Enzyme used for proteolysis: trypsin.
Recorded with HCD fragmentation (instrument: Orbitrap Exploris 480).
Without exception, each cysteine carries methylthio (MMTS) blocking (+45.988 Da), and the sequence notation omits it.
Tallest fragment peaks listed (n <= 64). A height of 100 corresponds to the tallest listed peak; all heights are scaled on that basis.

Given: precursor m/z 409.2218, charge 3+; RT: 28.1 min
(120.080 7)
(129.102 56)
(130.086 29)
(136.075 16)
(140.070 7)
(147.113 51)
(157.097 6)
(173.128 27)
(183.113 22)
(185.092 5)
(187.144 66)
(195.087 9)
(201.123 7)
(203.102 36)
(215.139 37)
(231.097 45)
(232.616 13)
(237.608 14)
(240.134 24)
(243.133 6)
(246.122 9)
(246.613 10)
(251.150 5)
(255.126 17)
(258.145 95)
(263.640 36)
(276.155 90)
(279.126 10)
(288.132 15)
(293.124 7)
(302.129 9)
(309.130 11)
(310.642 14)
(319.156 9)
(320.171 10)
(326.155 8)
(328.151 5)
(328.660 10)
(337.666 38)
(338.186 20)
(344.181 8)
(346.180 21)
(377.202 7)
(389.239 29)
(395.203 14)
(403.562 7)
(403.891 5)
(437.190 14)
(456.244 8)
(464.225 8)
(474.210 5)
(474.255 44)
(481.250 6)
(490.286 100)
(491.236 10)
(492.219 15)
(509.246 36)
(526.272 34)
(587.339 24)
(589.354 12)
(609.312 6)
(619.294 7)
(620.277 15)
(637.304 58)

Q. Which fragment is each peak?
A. {"y4": 490.29, "y2-18": 258.15, "y2": 276.16, "internal-TI-28": 187.14, "b6": 637.30, "y1-18": 129.10, "y1": 147.11, "internal-TI": 215.14, "b5": 509.25, "y1-17": 130.09, "y3": 389.24, "a2": 173.13, "b2-18": 183.11, "b3": 338.19, "b5^2": 255.13, "b5-17": 492.22, "b6-17": 620.28, "b6-17^2": 310.64, "b4": 395.20, "internal-HGNQ": 437.19, "y5": 589.35, "internal-HGN": 309.13, "b3-18": 320.17, "b5-17^2": 246.61, "b5-18": 491.24, "internal-HG": 195.09, "b6^2": 319.16, "b5-18^2": 246.12, "internal-TIE": 344.18, "b2": 201.12, "b6-18": 619.29, "internal-IE": 243.13, "a6": 609.31, "a5": 481.25, "internal-LH": 251.15}

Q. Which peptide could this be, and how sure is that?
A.
  SLHGNQVTIEK: near certain

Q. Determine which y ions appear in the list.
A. y1, y2, y3, y4 and y5.

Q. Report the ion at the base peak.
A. m/z 490.286 is identified as y4, representing the last 4 residues (TIEK), charge 1+.